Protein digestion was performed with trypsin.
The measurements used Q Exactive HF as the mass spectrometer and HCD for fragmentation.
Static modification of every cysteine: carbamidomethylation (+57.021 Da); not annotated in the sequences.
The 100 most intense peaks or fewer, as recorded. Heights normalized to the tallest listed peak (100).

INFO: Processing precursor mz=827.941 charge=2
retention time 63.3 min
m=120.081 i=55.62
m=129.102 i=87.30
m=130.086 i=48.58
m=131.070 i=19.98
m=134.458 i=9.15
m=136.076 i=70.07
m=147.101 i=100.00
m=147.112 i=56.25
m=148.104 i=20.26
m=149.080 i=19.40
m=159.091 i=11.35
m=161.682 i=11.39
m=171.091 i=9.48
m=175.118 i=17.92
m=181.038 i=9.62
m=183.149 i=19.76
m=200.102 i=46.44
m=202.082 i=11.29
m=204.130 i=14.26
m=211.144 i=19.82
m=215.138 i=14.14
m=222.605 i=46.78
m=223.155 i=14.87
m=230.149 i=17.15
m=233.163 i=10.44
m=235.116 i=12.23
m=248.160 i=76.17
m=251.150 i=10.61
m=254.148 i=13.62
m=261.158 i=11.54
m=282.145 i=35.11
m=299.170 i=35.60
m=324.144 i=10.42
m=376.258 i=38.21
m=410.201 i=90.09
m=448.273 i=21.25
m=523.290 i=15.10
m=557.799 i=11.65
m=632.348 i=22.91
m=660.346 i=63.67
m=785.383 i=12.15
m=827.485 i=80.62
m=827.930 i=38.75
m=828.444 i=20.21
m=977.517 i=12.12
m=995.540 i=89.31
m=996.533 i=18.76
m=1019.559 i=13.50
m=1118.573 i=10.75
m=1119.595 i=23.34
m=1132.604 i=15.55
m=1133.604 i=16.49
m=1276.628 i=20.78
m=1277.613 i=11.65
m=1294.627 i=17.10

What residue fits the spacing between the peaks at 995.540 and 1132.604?
The gap equals 137.064 and corresponds to histidine (H), which has a residue mass of 137.059.

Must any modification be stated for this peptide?
Yes, this peptide carries cyclisation to pyroglutamate on the N-terminus.

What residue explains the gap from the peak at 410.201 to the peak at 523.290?
A residue mass of 113.084, that of leucine or isoleucine (L/I), matches the observed gap of 113.089.

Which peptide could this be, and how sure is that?
[-17.0265]-QVAQLHPLSSYSITK
Conf.: almost certain, 99%
Competing matches: -

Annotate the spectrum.
129.102 y1-H2O, 130.086 y1-NH3, 136.076 imm Y, 147.112 y1, 183.149 int(PL-CO), 200.102 int(AQ), 211.144 int(PL), 215.138 int(IT), 223.155 int(LH-CO), 230.149 y2-H2O, 248.160 y2, 251.150 int(LH), 254.148 a3, 282.145 b3, 299.170 int(VAQ), 410.201 b4, 448.273 y4, 523.290 b5, 557.799 y10-H2O++, 632.348 a6, 660.346 b6, 977.517 y9-H2O, 995.540 y9, 1132.604 y10, 1133.604 y10 isotope, 1276.628 b12-H2O, 1277.613 b12-NH3, 1294.627 b12

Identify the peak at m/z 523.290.
The identity of the m/z 523.290 peak is b5: the first 5 residues (QVAQL), charge 1+.

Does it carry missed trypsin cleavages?
No site was missed.

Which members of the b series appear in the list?
b3, b4, b5, b6 and b12.

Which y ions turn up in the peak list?
y1, y2, y4, y9 and y10.